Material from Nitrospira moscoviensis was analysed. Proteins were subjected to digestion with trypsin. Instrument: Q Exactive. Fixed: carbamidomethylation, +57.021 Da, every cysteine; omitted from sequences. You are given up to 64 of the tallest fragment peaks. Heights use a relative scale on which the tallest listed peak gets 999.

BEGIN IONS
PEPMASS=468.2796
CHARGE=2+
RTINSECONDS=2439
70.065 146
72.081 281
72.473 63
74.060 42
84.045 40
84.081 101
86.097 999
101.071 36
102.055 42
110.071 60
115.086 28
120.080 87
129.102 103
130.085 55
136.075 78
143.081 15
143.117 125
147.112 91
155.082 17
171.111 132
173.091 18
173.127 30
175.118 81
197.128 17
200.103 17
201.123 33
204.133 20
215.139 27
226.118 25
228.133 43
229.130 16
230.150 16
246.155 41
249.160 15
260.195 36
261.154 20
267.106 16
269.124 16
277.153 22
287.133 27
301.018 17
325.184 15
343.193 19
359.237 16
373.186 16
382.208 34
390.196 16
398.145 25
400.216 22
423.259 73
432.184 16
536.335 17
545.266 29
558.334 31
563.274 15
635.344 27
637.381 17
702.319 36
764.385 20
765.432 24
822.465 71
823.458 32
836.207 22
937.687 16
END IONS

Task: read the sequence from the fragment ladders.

Precursor: m/z 468.2796; charge: 2+; neutral mass: 934.545 Da.

Starting from water plus a proton (19.018), the y series reads from the C-terminus:
y1 147.112: +128.094 = K
y2 260.195: +113.083 = L/I
y3 423.259: +163.064 = Y
y4 536.335: +113.076 = L/I
y5 637.381: +101.046 = T
y(n) 822.465: +185.084 = perhaps A + N, or G + Q (order unknown)
Delta (MH+ - last y): 113.09 = L/I

b ladder (N-terminus first), start = proton (1.007):
b2 171.111: +170.104 = perhaps A + V, or G + L/I (order unknown)
b3 228.133: +57.022 = G
b5 400.216: +172.083 = perhaps A + T (order unknown)

From b 171.111, y 822.465 and the neutral mass: 57.02 = G
From b 228.133, y 637.381 and the neutral mass: 71.05 = A

The matching peptide is LGGATIYLK; 934.549 Da is its calculated mass. The ladders do not distinguish L from I.

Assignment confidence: confident
Fragment ions: 147.112 = y1, 260.195 = y2, 423.259 = y3, 536.335 = y4, 637.381 = y5, 822.465 = y8, 171.111 = b2, 228.133 = b3, 400.216 = b5, 129.102 = y1-H2O, 130.085 = y1-NH3, 382.208 = b5-H2O, 143.117 = a2, 155.082 = internal AT-H2O, 173.091 = internal AT, 197.128 = internal TI-H2O, 215.139 = internal TI, 249.160 = internal IY-CO, 277.153 = internal IY, 287.133 = internal GGAT, 343.193 = internal GATI, 74.060 = imm(T), 84.081 = imm(K-NH3), 86.097 = imm(L/I), 136.075 = imm(Y)